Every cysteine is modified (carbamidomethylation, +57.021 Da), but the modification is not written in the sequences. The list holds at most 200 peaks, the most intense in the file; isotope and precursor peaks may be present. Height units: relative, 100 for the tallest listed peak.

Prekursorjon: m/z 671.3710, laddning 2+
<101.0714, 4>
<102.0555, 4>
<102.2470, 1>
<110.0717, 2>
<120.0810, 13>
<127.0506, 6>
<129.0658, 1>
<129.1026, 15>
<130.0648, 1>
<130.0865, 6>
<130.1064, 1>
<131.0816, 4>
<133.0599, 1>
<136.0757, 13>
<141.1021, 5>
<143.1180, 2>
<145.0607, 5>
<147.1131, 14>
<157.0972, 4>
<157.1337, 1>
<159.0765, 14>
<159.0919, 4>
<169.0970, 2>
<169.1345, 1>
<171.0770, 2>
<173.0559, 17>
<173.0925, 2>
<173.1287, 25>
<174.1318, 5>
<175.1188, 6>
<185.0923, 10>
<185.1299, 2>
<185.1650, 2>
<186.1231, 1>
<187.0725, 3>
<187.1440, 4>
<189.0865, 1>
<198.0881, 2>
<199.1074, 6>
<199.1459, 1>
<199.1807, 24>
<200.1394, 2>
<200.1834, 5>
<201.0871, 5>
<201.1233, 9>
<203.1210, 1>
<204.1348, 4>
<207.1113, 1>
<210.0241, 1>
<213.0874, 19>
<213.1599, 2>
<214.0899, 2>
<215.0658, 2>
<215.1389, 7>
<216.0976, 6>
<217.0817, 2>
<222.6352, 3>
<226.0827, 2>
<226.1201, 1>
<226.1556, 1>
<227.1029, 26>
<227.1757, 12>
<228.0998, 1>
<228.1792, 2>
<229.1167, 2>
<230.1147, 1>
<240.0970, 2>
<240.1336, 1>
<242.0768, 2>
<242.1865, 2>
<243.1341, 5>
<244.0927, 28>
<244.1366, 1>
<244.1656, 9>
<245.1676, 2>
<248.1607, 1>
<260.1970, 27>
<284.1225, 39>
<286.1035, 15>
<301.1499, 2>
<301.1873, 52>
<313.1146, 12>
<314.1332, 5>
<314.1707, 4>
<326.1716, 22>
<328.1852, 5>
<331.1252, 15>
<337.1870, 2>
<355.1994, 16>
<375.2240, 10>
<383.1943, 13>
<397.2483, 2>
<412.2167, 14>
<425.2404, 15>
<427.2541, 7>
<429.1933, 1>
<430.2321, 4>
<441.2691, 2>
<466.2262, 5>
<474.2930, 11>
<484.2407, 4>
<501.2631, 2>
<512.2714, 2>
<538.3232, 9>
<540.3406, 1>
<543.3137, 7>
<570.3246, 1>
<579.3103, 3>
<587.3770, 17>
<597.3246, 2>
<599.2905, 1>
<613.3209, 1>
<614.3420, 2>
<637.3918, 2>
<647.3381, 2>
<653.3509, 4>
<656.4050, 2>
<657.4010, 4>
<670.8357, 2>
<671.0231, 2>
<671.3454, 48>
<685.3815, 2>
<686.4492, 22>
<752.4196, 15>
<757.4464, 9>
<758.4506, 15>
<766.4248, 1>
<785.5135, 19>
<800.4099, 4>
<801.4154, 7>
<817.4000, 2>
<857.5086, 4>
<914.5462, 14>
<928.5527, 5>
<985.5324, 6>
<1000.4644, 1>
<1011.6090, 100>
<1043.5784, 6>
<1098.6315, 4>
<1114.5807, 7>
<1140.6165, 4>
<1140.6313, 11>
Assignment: GDASPEVVIVDLK 0.90
Chemical formula: C59H100N14O21
Matched intensity: 37%
Bond coverage: 10 of 12
Source protein: Clathrin heavy chain (BJF96_g10103, A0A2J8E1J3)
Species: Verticillium dahliae
Observed mass: 1340.727 Da
Residues the ladder does not order: G1-D2, P5-E6
Ions assigned: y1 +K = 147.1131; y2 +L = 260.1970; y3 +D = 375.2240; y4 +V = 474.2930; y5 +I = 587.3770; y6 +V = 686.4492; y7 +V = 785.5135; y9 +PE = 1011.6090; y10 +S = 1098.6315; b2 +GD = 173.0559; b3 +A = 244.0927; b4 +S = 331.1252; y1-H2O = 129.1026; y1-NH3 = 130.0865; y2-H2O = 242.1865; b3-H2O = 226.0827; b4-H2O = 313.1146; a2 = 145.0607; a3 = 216.0976; int(SPE) = 314.1332; int(PEV) = 326.1716; int(EVV) = 328.1852; int(PEVV) = 425.2404; int(VIVD) = 427.2541; int(EVVI) = 441.2691; int(PEVVI) = 538.3232; int(PEVVIV) = 637.3918; immonium E = 102.0555; y1-H2O M+1 = 130.1064

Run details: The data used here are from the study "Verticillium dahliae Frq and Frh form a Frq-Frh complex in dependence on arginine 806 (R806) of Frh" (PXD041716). The sample derives from Verticillium dahliae JR2. Sample details: strain: JR2; material: mycelium; medium: simulated xylem medium; time: 2 days; extract: GFP pull-down eluate. Enzyme: trypsin. Acquisition instrument: Q Exactive HF. Fragments with a clear isotope pattern were recalculated as singly charged ions.